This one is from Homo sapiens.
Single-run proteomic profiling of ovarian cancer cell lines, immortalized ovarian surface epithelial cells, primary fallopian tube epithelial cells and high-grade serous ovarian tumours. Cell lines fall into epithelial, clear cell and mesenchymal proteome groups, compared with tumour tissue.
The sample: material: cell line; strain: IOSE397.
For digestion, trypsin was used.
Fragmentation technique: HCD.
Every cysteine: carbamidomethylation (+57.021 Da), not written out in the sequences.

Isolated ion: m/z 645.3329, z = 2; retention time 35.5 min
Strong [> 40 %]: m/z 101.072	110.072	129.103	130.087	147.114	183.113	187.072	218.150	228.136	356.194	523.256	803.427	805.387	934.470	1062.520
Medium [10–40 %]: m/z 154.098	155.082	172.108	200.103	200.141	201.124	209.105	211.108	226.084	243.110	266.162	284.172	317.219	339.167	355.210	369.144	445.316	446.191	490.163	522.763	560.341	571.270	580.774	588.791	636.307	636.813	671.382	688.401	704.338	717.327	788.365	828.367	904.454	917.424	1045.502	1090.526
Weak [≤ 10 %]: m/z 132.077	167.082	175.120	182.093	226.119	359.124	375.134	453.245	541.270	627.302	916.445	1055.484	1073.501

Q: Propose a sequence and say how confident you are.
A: LNQMDQDKVAK [99%]

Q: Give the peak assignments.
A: y8 = 934.470, y7 = 803.427, y1-H2O = 129.103, y2 = 218.150, y1 = 147.114, b2 = 228.136, Imm-Q = 101.072, y9-NH3++ = 523.256, y1-NH3 = 130.087, b3 = 356.194, y9 = 1062.520, y4 = 445.316, y10++ = 588.791, b2-NH3 = 211.108, y9-NH3 = 1045.502, int NQ = 243.110, precursor-NH3++ = 636.813, y3 = 317.219, y9-H2O++ = 522.763, y6 = 688.401, a2 = 200.141, int MDQD = 490.163, y5 = 560.341, b3-NH3 = 339.167, y6-NH3 = 671.382, y2-NH3 = 201.124, int QMD = 375.134, b9-NH3 = 1055.484

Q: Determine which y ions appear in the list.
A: y1, y2, y3, y4, y5, y6, y7, y8, y9 and y10.

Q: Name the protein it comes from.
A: DNA replication licensing factor MCM2 (MCM2, P49736), residues 735 to 745.

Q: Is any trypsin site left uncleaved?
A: The peptide has 1, after K8.